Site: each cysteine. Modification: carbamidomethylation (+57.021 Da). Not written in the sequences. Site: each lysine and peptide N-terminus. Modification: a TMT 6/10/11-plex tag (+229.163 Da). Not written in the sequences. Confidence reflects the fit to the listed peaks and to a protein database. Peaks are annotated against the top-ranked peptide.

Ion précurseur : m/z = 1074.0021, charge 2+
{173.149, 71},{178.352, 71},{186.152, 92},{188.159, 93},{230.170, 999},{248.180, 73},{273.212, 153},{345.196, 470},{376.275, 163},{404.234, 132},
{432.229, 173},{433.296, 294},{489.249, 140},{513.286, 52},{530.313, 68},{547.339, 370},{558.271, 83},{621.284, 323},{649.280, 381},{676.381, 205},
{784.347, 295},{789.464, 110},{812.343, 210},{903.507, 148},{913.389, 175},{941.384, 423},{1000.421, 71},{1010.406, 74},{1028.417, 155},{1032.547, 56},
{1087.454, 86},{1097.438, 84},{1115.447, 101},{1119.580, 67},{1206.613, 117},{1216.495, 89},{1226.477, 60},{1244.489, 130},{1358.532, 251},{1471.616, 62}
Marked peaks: 376.28 -> y1 +K; 433.30 -> y2 +G; 547.34 -> y3 +N; 676.38 -> y4 +E; 789.46 -> y5 +L; 903.51 -> y6 +N; 1032.55 -> y7 +E; 1119.58 -> y8 +S; 1206.61 -> y9 +S; 345.20 -> b1 +D; 432.23 -> b2 +S; 489.25 -> b3 +G; 649.28 -> b4 +C; 812.34 -> b5 +Y; 941.38 -> b6 +E; 1028.42 -> b7 +S; 1115.45 -> b8 +S; 1244.49 -> b9 +E; 1358.53 -> b10 +N; 1471.62 -> b11 +L; 530.31 -> y3-NH3; 1010.41 -> b7-H2O; 1097.44 -> b8-H2O; 1226.48 -> b9-H2O; 404.23 -> a2; 621.28 -> a4; 784.35 -> a5; 913.39 -> a6; 1000.42 -> a7; 1087.45 -> a8; 1216.50 -> a9; 230.17 -> whole tag
Peptide: DSGCYESSENLENGK
Match confidence: 0.99
Mods: only the fixed ones; Bonds covered: 14 of 14; Observed mass: 2145.990 Da; Order taken from the database: none

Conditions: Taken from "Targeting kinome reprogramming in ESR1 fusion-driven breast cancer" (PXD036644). Organisms in this study: Homo sapiens and Mus musculus. Experimental condition: material: patient-derived xenograft tumor; clinical group: ER-positive breast cancer; fraction: 05. The proteins had been digested by trypsin. MS2 spectra: HCD, acquired on LTQ Orbitrap.